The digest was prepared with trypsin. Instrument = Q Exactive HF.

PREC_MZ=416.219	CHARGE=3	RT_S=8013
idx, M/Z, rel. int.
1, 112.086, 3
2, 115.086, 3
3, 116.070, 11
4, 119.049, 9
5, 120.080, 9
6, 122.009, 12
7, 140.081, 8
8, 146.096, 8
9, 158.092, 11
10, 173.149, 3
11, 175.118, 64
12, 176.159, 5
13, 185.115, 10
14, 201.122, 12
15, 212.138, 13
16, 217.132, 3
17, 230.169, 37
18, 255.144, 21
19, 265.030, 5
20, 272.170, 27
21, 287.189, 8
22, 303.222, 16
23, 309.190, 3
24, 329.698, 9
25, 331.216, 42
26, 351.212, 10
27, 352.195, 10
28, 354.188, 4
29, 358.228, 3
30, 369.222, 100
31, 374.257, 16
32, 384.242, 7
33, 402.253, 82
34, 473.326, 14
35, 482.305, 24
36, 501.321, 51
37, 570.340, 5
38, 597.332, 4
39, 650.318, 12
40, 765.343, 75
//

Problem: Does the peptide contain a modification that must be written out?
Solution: Modified: yes (a TMT 6/10/11-plex tag on the N-terminus and methylthio (MMTS) blocking on C4).

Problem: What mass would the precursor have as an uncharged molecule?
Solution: That works out to 1245.635 Da: (m/z − 1.00728) × 3.

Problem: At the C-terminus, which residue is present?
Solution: It is arginine (R).

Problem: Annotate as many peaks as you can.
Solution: imm(R-NH3) at 112.086; y(1)-NH3+ at 158.092; y(1)+ at 175.118; y(3)++ at 185.115; tag ion at 230.169; y(2)-NH3+ at 255.144; internal C[Methylthio]D at 265.030; y(2)+ at 272.170; a(1)+ at 303.222; b(1)+ at 331.216; y(3)-H2O+ at 351.212; y(3)-NH3+ at 352.195; y(3)+ at 369.222; a(2)+ at 374.257; b(2)-H2O+ at 384.242; b(2)+ at 402.253; a(3)+ at 473.326; y(4)+ at 482.305; b(3)+ at 501.321; y(5)+ at 597.332; b(4)+ at 650.318; b(5)+ at 765.343

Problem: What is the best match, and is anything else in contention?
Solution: [TMT6plex]-TAVC[Methylthio]DIPPR
Match confidence: very strong, 99%

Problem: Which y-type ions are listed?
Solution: y1, y2, y3, y4 and y5.